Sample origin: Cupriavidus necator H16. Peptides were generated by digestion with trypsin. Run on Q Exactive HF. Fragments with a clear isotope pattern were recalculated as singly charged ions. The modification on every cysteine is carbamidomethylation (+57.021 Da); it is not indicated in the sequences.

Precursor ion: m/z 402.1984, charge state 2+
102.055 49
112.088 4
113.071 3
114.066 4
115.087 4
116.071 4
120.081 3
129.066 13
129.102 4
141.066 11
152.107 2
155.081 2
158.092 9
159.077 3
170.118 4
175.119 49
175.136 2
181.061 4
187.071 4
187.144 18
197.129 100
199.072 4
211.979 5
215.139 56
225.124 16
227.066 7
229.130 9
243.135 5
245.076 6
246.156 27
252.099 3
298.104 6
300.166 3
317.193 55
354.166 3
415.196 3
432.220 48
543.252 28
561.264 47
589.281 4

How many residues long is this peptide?
Number of residues: 7.

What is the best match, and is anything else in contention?
ELEDAAR
Match probability: 0.99

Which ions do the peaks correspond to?
102.055 is a1, 112.088 is R-NH3 immonium, 158.092 is y1-NH3, 159.077 is int DA-CO, 175.119 is y1, 187.071 is int DA, 215.139 is a2, 225.124 is b2-H2O, 227.066 is int ED-H2O, 229.130 is y2-NH3, 243.135 is b2, 245.076 is int ED, 246.156 is y2, 300.166 is y3-NH3, 317.193 is y3, 354.166 is b3-H2O, 415.196 is y4-NH3, 432.220 is y4, 543.252 is y5-H2O, 561.264 is y5

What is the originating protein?
Chaperone protein DnaK (dnaK, Q0K757), residues 572 to 578.